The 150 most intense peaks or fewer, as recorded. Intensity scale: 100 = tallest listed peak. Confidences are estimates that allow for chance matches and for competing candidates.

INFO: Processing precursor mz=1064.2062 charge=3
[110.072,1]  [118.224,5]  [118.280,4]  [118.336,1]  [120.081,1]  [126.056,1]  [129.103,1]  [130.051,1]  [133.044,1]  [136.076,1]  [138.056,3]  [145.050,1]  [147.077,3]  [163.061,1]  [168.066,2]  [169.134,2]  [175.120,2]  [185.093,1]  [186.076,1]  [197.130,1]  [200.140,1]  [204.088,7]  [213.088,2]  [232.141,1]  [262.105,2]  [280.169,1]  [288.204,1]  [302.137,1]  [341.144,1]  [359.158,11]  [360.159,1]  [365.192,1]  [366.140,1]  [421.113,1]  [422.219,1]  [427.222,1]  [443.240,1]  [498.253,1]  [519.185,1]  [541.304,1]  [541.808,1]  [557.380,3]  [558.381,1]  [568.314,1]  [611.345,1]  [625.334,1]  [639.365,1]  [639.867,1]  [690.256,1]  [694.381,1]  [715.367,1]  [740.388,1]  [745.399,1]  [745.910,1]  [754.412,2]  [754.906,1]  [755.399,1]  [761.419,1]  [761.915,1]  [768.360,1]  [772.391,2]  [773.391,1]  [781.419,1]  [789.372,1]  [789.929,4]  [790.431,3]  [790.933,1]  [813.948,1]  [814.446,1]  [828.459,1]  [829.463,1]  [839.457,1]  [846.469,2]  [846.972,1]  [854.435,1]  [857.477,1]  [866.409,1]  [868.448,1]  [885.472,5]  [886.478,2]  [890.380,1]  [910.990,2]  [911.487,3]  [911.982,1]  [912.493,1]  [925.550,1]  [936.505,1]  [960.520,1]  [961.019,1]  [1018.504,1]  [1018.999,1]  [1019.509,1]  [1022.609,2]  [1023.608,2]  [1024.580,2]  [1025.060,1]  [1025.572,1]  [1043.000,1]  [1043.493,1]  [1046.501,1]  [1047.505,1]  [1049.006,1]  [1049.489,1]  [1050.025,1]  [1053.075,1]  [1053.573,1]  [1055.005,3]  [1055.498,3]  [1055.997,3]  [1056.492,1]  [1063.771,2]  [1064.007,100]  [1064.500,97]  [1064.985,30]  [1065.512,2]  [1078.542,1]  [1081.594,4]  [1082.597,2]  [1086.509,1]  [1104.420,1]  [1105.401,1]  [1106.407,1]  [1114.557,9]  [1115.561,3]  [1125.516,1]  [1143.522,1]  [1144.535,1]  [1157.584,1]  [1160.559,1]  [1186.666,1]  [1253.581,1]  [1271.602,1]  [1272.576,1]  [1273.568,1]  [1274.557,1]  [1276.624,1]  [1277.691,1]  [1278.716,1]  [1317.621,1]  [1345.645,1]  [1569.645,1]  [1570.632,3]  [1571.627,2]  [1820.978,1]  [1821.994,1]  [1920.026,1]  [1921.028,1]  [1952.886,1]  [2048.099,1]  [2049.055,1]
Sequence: NIHVNH[Carbamidomethyl]IPVPVTEALEVQGPVSLNGC[Carbamidomethyl]PDQ, likely, 65%; alternatively NIH[Carbamidomethyl]VNHIPVPVTEALEVQGPVSLNGC[Carbamidomethyl]PDQ, long shot, 5%
Same sequence; the site is what is uncertain.
Annotation for the first candidate:
147.077 → y1
262.105 → y2
359.158 → y3
519.185 → y4
690.256 → y6
890.380 → y8
1086.509 → y10
1143.522 → y11
365.192 → b3
772.391 → b6
885.472 → b7
443.240 → b7^2
1081.594 → b9
541.304 → b9^2
639.365 → b11^2
754.412 → b13^2
789.929 → b14^2
846.469 → b15^2
1820.978 → b16
910.990 → b16^2
1920.026 → b17
960.520 → b17^2
2048.099 → b18
1053.075 → b19^2
130.051 → y1-NH3
341.144 → y3-H2O
1125.516 → y11-H2O
1253.581 → y12-H2O
868.448 → b7-NH3
745.399 → b13-H2O^2
781.419 → b14-NH3^2
200.140 → a2
857.477 → a7
302.137 → int. TEA
422.219 → int. NH[Carbamidomethyl]I
427.222 → int. PVTE
568.314 → int. PVSLNG
611.345 → int. PVTEAL
110.072 → imm. H
133.044 → imm. C(cam)
360.159 → y3 M+1
541.808 → b9^2 M+1
639.867 → b11^2 M+1
773.391 → b6 M+1
790.431 → b14^2 M+1
790.933 → b14^2 M+2
846.972 → b15^2 M+1
886.478 → b7 M+1
911.487 → b16^2 M+1
911.982 → b16^2 M+2
961.019 → b17^2 M+1
1053.573 → b19^2 M+1
1082.597 → b9 M+1
1144.535 → y11 M+1
1821.994 → b16 M+1
1921.028 → b17 M+1

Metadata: Sample organism: Homo sapiens. The sample: material: integrin adhesion complexes from keratinocytes; time: 72 h culture; extract: DTBP-crosslinked integrin adhesion complex isolation, in-gel trypsin digestion. Proteins were subjected to digestion with trypsin. Recorded on Q Exactive HF.